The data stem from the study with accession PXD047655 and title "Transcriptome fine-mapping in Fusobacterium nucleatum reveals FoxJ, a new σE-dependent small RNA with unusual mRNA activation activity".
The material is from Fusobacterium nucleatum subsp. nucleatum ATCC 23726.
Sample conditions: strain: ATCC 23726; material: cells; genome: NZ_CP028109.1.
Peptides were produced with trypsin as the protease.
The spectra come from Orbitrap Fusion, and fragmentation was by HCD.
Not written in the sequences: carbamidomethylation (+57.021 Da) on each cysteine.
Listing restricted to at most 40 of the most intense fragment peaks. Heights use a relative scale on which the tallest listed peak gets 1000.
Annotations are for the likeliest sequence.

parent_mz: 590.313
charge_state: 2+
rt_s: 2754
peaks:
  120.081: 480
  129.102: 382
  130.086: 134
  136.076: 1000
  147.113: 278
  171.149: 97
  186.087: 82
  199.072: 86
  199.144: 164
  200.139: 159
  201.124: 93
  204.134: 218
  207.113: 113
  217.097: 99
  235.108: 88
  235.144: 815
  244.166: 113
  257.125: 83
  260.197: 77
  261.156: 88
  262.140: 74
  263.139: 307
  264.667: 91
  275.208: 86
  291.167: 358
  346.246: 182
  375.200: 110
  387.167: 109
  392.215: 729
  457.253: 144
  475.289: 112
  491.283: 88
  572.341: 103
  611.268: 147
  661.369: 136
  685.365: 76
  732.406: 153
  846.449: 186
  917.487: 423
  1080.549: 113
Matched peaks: 129.102 -> y1-H2O | 130.086 -> y1-NH3 | 136.076 -> imm. Y | 147.113 -> y1 | 186.087 -> int(AN) | 200.139 -> int(AK) | 207.113 -> int(YA-CO) | 235.108 -> int(YA) | 235.144 -> a2 | 257.125 -> int(ANA) | 263.139 -> b2 | 275.208 -> y2 | 346.246 -> y3 | 387.167 -> int(AWE) | 475.289 -> y4 | 661.369 -> y5 | 732.406 -> y6 | 846.449 -> y7 | 917.487 -> y8 | 1080.549 -> y9
Best candidate: VYANAWEAKK
Chance of being right: 99%
Other contenders: n/a
Modifications: none
Bonds covered: 9 of 9
Protein match: R-phenyllactate dehydratase, medium subunit (fldB, D5RC20)
Residues: 33-42
Precursor neutral mass: 1178.611 Da
Order taken from the database: none